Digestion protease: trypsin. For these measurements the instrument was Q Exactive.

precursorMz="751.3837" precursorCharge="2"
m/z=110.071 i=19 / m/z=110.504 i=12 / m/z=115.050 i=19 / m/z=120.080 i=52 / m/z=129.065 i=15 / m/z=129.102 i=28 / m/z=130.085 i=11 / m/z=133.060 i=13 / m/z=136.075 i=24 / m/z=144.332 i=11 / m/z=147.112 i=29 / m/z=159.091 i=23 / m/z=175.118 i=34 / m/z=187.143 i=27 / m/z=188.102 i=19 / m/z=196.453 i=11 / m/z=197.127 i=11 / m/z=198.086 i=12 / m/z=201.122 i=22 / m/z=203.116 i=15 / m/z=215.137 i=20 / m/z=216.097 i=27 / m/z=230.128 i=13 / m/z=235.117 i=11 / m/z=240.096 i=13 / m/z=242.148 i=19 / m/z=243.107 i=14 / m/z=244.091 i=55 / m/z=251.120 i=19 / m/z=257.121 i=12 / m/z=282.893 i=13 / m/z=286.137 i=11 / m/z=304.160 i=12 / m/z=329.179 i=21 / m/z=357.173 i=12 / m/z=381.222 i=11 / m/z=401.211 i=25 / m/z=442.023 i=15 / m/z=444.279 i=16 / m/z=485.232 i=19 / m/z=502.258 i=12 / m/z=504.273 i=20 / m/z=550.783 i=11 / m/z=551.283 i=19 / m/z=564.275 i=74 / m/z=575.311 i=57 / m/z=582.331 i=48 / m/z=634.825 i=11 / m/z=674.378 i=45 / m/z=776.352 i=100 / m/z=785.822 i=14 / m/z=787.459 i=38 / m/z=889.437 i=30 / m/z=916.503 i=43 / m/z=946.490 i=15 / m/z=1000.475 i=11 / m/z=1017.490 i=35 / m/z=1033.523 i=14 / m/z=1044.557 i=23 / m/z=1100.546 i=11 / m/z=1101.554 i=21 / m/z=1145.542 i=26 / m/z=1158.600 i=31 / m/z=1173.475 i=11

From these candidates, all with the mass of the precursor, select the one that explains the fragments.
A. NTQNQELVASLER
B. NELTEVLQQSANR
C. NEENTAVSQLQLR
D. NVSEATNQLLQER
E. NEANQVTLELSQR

Answer A: NTQNQELVASLER.

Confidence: 99%
Peak annotations:
y1 +R: 175.118
y2 +E: 304.160
y4 +SL: 504.273
y5 +A: 575.311
y6 +V: 674.378
y7 +L: 787.459
y8 +E: 916.503
y9 +Q: 1044.557
y10 +N: 1158.600
b2 +NT: 216.097
y6-17(2+): 329.179
y11-18(2+): 634.825
b2-18: 198.086
a2: 188.102
internal NQEL: 485.232